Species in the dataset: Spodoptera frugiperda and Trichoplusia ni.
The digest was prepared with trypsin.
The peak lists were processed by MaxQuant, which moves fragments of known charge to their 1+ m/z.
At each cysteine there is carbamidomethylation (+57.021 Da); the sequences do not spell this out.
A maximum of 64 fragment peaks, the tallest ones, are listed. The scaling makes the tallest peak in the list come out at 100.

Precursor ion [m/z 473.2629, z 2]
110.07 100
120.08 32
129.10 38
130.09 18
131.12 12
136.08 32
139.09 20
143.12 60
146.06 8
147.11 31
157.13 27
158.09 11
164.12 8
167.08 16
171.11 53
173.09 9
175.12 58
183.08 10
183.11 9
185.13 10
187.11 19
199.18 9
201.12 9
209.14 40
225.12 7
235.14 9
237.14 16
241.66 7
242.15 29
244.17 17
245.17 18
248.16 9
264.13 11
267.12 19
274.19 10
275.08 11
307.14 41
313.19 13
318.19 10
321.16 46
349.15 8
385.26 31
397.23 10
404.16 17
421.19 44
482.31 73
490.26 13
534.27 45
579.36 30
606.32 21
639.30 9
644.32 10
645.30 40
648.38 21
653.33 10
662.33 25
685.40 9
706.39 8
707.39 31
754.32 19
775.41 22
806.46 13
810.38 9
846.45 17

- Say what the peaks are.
  129.10,y1-H2O
130.09,y1-NH3
143.12,a2
147.11,y1
171.11,b2
307.14,y2
313.19,internal AIQ
404.16,y3-NH3
421.19,y3
534.27,y4
645.30,y5-NH3
662.33,y5
775.41,y6
846.45,y7

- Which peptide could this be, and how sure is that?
  1) VAIQINCK, probability 0.99

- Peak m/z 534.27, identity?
  m/z 534.27 corresponds to y4, i.e. the last 4 residues (INCK), charge 1+.

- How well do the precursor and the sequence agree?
  That is an error of -0.1 ppm, since the calculated m/z is 473.2629.

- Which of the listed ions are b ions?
  b2.